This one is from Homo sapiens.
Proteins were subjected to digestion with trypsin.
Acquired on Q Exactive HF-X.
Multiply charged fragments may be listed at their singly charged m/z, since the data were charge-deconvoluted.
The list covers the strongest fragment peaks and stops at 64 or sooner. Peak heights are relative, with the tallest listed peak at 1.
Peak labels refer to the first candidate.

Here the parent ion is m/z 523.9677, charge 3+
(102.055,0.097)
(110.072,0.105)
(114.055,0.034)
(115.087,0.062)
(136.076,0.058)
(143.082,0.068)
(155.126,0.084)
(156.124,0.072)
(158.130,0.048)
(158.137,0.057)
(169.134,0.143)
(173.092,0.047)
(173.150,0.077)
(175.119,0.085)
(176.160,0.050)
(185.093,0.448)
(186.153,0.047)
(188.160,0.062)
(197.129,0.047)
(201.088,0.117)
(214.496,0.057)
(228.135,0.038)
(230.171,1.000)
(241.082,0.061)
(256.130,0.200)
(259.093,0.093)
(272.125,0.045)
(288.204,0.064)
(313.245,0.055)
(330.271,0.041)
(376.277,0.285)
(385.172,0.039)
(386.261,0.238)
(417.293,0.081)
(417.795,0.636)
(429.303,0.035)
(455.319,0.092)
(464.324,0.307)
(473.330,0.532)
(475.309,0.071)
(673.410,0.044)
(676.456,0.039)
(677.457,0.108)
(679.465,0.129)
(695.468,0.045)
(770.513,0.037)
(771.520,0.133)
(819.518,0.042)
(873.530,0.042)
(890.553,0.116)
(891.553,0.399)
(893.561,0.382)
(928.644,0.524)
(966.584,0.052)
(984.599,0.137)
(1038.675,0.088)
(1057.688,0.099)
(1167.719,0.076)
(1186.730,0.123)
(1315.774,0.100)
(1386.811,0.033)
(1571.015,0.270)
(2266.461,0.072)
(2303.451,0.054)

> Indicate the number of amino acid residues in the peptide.
10 residues.

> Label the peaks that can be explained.
376.277 is y1, 473.330 is y2, 464.324 is y4(2+), 114.055 is b1, 185.093 is b2, 256.130 is b3, 385.172 is b4, 455.319 is y2-H2O, 1038.675 is y5-H2O, 1167.719 is y6-H2O, 228.135 is a3, 272.125 is int AAE, 102.055 is Imm-E, 230.171 is intact tag

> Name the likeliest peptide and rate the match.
{"(ac)-AAAEEEPK(tmt)PK(tmt)": 0.99}

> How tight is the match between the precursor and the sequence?
Compared with the calculated m/z (523.9678), the error amounts to -0.2 ppm.

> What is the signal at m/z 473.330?
The ion at m/z 473.330 is y2, corresponding to the last 2 residues (PK), charge 1+.